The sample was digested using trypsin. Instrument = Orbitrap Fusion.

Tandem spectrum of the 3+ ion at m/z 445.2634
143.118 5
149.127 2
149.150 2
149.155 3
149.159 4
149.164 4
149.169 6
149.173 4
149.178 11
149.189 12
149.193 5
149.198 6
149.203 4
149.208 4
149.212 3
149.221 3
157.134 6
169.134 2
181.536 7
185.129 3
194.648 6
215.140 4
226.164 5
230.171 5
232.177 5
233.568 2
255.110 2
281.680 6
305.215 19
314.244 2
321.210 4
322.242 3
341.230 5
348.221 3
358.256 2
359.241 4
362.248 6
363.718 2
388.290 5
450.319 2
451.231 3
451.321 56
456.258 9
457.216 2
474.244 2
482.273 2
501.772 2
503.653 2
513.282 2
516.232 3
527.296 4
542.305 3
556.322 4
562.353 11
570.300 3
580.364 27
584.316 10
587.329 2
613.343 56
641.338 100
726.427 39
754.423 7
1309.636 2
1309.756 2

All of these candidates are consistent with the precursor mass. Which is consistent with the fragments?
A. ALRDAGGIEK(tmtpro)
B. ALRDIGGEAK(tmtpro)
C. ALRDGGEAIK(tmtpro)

ALRDAGGIEK(tmtpro), listed as A. Per candidate, the matched b and y ions number 10 for A, 5 for B and 7 for C.

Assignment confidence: 0.99
Marked peaks: {"a2": 157.134, "b2": 185.129, "y1++": 226.164, "y2-H2O++": 281.680, "whole tag": 305.215, "b3": 341.230, "y1": 451.321, "b4": 456.258, "b5": 527.296, "a6": 556.322, "y2-H2O": 562.353, "y2": 580.364, "b6": 584.316, "a7": 613.343, "b7": 641.338, "a8": 726.427, "b8": 754.423}